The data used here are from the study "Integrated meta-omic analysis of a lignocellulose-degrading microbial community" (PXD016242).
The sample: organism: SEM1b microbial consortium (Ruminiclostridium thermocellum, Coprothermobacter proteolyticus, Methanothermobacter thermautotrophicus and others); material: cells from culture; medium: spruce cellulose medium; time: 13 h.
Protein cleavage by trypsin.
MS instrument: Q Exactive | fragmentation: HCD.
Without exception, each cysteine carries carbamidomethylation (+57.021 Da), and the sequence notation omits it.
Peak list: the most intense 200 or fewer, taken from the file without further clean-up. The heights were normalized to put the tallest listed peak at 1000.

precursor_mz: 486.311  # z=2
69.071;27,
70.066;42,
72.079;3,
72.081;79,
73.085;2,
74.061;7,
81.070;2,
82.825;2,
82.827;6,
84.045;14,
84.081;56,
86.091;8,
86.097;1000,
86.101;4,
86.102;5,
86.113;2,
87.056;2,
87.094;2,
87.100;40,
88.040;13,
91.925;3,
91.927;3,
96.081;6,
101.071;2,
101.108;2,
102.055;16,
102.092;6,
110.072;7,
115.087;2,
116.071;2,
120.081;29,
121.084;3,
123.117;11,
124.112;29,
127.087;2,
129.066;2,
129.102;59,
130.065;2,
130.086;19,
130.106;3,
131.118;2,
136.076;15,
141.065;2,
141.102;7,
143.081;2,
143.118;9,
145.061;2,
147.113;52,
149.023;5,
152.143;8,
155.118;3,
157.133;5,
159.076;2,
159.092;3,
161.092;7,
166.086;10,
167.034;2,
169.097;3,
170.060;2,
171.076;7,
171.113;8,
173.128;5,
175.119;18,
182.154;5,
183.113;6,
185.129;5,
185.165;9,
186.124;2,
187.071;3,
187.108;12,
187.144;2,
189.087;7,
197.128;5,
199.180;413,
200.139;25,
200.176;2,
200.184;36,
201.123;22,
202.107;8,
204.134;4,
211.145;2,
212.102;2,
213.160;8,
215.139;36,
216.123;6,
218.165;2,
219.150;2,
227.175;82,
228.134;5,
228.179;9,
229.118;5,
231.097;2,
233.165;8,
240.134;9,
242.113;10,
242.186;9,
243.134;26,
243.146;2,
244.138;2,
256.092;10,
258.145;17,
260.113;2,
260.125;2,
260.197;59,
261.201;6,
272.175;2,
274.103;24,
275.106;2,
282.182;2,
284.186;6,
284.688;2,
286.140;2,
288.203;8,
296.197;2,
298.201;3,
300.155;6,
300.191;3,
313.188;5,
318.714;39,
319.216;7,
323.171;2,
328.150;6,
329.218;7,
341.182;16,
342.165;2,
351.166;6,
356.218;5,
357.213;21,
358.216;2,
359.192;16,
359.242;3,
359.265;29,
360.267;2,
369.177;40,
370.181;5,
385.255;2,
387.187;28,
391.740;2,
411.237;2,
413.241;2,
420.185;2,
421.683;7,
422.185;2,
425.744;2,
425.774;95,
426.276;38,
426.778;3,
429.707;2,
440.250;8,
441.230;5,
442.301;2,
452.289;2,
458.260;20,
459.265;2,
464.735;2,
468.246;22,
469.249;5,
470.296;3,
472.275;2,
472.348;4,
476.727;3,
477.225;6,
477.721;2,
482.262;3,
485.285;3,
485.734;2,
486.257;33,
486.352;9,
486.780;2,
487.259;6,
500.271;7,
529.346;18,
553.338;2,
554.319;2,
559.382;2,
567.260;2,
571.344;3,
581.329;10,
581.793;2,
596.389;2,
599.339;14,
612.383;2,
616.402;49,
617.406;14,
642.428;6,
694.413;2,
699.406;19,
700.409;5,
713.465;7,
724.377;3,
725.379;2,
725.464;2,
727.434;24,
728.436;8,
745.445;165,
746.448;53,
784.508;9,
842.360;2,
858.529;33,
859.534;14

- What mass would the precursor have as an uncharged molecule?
  Take the m/z, subtract 1.00728, multiply what remains by 2, and you get 970.607 Da.

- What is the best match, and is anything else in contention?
  IIEGSLVLK
P(correct): 0.98

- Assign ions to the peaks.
  y1 at 147.113, y2 at 260.197, y3 at 359.265, y4 at 472.348, y5 at 559.382, y6 at 616.402, y7 at 745.445, y8 at 858.529, b2 at 227.175, b3 at 356.218, b4 at 413.241, b5 at 500.271, y1-H2O at 129.102, y1-NH3 at 130.086, y2-H2O at 242.186, y6-NH3^2+ at 300.191, y7-H2O at 727.434, b5-H2O at 482.262, b7-H2O at 694.413, a2 at 199.180, a5 at 472.275, int GS at 145.061, int EG-CO at 159.076, int SL-CO at 173.128, int SL-H2O at 183.113, int LV-CO at 185.165, int EG at 187.071, int SL at 201.123, int LV at 213.160, int IE-CO at 215.139, int GSL-H2O at 240.134, int IE at 243.134, int EGS-H2O at 256.092, int GSL at 258.145, int EGS at 274.103, int IEG at 300.155, int GSLV at 357.213, int IEGS at 387.187, immonium V at 72.081, immonium E-H2O at 84.045, immonium K-NH3 at 84.081, immonium L/I at 86.097, immonium K at 101.108, immonium E at 102.055, immonium V 13C at 73.085, y1-H2O 13C at 130.106, a2 13C at 200.184, b2 13C at 228.179, int IE 13C at 244.138, y2 13C at 261.201, int EGS 13C at 275.106, int GSLV 13C at 358.216, y3 13C at 360.267, y6 13C at 617.406, y7-H2O 13C at 728.436, y7 13C at 746.448, y8 13C at 859.534

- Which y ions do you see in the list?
  y1, y2, y3, y4, y5, y6, y7 and y8.